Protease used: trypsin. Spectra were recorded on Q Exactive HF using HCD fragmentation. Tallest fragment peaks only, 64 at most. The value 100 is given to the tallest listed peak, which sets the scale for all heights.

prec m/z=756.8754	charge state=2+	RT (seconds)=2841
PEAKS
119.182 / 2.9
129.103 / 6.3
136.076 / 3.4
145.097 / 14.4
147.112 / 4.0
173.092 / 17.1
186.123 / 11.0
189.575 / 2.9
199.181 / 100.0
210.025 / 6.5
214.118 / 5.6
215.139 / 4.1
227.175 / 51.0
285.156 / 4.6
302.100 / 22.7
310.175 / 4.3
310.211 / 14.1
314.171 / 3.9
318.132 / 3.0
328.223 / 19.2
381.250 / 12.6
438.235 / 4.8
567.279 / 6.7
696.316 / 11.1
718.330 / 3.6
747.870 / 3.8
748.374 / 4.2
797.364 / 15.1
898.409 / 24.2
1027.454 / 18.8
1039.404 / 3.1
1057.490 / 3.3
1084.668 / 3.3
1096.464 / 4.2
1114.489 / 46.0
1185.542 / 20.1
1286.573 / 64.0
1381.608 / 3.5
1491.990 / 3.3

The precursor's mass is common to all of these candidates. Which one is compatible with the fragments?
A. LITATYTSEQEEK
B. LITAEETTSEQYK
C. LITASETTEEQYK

The peptide is LITASETTEEQYK (C).

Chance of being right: 99%
Annotation: 129.103 = y1-H2O+, 136.076 = Imm-Y, 145.097 = int(TA-CO), 147.112 = y1+, 173.092 = int(TA), 199.181 = a2+, 215.139 = int(IT), 227.175 = b2+, 310.175 = y2+, 310.211 = b3-H2O+, 318.132 = int(SET), 328.223 = b3+, 381.250 = b4-H2O+, 438.235 = y3+, 567.279 = y4+, 696.316 = y5+, 747.870 = p-H2O++, 748.374 = p-NH3++, 797.364 = y6+, 898.409 = y7+, 1027.454 = y8+, 1057.490 = b10-H2O+, 1096.464 = y9-H2O+, 1114.489 = y9+, 1185.542 = y10+, 1286.573 = y11+